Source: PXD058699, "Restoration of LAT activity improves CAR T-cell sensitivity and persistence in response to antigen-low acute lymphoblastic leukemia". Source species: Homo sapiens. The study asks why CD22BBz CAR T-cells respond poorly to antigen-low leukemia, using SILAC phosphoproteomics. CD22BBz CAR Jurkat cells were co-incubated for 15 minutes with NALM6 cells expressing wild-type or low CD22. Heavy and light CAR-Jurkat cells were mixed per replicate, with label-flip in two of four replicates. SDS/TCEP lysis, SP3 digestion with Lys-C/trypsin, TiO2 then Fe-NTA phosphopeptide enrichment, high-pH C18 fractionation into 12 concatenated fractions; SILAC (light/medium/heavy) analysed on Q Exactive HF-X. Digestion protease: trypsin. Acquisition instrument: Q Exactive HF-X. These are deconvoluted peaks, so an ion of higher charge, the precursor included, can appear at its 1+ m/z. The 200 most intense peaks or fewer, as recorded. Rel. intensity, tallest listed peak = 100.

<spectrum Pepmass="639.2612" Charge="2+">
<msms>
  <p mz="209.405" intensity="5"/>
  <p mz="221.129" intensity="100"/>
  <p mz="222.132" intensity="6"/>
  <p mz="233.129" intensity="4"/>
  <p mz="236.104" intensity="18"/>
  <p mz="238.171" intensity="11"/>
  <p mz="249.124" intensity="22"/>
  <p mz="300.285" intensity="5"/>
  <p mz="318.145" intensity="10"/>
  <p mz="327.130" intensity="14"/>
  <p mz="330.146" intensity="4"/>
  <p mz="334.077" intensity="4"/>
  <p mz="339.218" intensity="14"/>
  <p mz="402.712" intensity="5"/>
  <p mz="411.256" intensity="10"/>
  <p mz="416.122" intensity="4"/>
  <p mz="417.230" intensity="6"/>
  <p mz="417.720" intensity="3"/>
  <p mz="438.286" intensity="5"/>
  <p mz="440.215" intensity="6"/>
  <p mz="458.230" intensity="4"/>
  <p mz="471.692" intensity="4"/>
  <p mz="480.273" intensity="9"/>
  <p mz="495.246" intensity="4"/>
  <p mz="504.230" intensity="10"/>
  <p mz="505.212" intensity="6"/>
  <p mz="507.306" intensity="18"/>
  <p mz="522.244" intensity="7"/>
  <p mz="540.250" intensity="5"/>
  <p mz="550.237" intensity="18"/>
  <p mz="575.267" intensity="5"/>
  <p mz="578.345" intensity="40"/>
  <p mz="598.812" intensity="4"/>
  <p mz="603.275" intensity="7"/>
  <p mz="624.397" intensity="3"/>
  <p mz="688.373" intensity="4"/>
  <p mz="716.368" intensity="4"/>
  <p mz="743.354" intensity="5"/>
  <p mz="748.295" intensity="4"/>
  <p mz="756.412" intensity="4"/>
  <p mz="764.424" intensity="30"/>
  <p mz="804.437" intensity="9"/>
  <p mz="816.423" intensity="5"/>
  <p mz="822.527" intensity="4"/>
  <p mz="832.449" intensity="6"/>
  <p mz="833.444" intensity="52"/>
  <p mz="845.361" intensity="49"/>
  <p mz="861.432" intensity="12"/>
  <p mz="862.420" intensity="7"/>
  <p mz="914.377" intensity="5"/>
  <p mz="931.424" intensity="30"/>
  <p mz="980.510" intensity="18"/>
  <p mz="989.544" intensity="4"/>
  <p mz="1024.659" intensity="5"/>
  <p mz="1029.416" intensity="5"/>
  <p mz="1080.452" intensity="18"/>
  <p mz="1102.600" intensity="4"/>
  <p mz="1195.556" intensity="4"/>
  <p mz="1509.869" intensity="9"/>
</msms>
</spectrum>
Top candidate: TFS[+79.9663]WAS[+79.9663]VTSK[+4.0251]
Assignment confidence: confident, 98%
Chemical formula: C51H74[2H]4N12O22P2 | Mass error: -0.1 ppm | From protein: Ras GTPase-activating protein-binding protein 1 (G3BP1, Q13283) | Residues the ladder does not order: T1-F2, W4-S6, S9-K10
Fragment assignments: 221.129 a2 | 578.345 y6-H3PO4 | 931.424 y8-H3PO4 | 764.424 y7-H3PO4 | 249.124 b2 | 507.306 y5-H3PO4 | 339.218 y3 | 238.171 y2 | 504.230 b4-H3PO4 | 318.145 b3-H3PO4 | 222.132 a2 13C | 438.286 y4 | 575.267 b5-H3PO4 | 416.122 b3